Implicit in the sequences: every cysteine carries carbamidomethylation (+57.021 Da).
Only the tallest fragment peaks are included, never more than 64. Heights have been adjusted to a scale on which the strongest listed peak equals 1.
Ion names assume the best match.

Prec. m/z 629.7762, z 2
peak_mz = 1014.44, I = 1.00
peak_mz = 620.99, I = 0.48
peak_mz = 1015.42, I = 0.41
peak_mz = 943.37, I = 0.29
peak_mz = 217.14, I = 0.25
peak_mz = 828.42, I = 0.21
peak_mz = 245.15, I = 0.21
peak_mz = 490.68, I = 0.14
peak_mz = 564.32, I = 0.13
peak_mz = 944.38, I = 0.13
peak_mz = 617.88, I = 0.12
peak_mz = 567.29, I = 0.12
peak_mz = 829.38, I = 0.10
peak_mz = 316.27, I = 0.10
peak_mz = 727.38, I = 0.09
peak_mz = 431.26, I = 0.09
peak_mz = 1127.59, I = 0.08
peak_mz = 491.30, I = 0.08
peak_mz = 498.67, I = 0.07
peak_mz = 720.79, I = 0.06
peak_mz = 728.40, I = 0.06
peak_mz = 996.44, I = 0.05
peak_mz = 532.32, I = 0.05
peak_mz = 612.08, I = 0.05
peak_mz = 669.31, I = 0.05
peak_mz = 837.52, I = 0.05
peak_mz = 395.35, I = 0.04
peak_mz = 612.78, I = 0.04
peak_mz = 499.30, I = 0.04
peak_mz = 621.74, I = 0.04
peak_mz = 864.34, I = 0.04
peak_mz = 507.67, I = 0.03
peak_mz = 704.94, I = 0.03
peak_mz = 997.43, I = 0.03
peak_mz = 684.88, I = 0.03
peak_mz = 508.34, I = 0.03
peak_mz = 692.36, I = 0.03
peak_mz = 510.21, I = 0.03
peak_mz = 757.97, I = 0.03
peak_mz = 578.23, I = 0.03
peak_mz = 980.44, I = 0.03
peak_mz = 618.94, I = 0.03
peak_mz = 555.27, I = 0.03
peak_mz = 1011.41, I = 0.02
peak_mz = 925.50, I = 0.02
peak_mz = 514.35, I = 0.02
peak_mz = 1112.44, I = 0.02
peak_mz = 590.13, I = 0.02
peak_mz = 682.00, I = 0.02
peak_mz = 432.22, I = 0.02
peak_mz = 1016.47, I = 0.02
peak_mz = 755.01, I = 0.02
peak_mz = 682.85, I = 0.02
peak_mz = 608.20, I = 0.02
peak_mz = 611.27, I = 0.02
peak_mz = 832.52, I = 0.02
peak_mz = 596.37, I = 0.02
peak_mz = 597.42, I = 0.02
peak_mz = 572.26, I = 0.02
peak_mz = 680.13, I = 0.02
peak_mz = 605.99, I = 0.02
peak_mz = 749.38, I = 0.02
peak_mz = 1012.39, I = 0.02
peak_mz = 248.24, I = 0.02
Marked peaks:
248.24,y2
395.35,y3
510.21,y4
567.29,y5
727.38,y6
828.42,y7
943.37,y8
1014.44,y9
1127.59,y10
564.32,y10(2+)
245.15,b2
316.27,b3
431.26,b4
532.32,b5
692.36,b6
749.38,b7
864.34,b8
1011.41,b9
1112.44,b10
925.50,y8-18
996.44,y9-18
514.35,b5-18
217.14,a2
620.99,precursor-18(2+)
432.22,b4 iso1
829.38,y7 iso1
944.38,y8 iso1
1012.39,b9 iso1
1015.42,y9 iso1
Sequences that fit:
#1 MLADTCGDFTK (99%)
Calculated mass: 1257.5370 Da; Intensity explained: 75%; Cleavages seen: 10 of 10; Protein match: Peroxiredoxin-5 (CGI_10027917, K1R7F8); Residues: 96-106; Protein's organism: Magallana gigas; Order not shown by the fragments: none

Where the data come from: The sample analysed here came from Magallana gigas. The sample: material: gill mitochondria; extract: phosphoprotein-enriched mitochondrial proteins. Protein cleavage by trypsin. Fragment masses are of low resolution, good to about 0.5 m/z.